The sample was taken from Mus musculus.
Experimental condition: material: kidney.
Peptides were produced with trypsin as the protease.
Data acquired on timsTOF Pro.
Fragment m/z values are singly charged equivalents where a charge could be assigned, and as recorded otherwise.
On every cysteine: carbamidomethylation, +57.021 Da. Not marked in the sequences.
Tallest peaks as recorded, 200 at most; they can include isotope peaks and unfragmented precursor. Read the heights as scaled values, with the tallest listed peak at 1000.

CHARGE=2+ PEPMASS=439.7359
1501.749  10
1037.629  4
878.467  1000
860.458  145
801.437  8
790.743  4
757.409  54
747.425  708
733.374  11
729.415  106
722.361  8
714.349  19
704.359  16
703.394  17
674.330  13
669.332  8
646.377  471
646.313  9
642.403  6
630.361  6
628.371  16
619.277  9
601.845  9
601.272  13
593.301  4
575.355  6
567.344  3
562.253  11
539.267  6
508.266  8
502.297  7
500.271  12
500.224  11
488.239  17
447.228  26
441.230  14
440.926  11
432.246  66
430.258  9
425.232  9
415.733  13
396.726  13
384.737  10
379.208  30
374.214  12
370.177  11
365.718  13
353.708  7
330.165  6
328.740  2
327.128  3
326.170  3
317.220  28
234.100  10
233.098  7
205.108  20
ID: MTK(+86.04)DGLK
Probability correct: 90%
Modified residues: hydroxyisobutyrylation on K3; Formula: C37H67N9O13S; Monoisotopic mass: 877.4579 Da; Precursor error: -0.7 ppm; Intensity explained: 82%; Backbone bonds with an ion: 5 of 6; Protein: Acyl-coenzyme A thioesterase 1 (Acot1, O55137); Position in protein: 284-290
Identified fragments: [(233.10, "b2"), (317.22, "y3"), (330.17, "internal-K(+86.04)D"), (374.21, "y6++"), (432.25, "y4"), (447.23, "b3"), (488.24, "internal-TK(+86.04)DG"), (500.27, "internal-K(+86.04)DGL"), (562.25, "b4"), (619.28, "b5"), (628.37, "y5-H2O"), (646.38, "y5"), (714.35, "b6-H2O"), (729.42, "y6-H2O"), (747.43, "y6"), (878.47, "p")]